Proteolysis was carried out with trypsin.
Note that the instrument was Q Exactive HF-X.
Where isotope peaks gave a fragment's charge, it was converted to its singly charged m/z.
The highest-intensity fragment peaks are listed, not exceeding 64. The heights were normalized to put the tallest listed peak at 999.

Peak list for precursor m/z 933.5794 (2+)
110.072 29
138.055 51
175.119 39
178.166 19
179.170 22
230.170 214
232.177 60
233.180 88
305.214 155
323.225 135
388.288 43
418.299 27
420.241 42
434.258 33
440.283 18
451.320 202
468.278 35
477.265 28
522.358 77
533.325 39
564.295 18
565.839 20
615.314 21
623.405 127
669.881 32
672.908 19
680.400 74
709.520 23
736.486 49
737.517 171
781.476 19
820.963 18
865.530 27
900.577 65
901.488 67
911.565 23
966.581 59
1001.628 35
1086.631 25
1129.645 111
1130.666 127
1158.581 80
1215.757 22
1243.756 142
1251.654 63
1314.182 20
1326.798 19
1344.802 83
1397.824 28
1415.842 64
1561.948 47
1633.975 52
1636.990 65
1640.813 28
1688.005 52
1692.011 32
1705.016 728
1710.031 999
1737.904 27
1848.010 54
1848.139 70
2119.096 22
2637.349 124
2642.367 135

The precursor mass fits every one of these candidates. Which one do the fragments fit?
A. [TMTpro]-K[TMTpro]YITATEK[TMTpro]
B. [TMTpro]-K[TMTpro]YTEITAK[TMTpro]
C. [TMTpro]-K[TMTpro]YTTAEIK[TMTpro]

Candidate B.

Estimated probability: 99%
Fragment ions: 305.21 [tag ion], 451.32 [y1], 522.36 [y2], 565.84 [b4++], 623.41 [y3], 672.91 [b6++], 709.52 [a1], 736.49 [y4], 737.52 [b1], 865.53 [y5], 900.58 [b2], 966.58 [y6], 1001.63 [b3], 1129.65 [y7], 1130.67 [b4], 1215.76 [a5], 1243.76 [b5], 1326.80 [b6-H2O], 1344.80 [b6], 1397.82 [b7-H2O], 1415.84 [b7]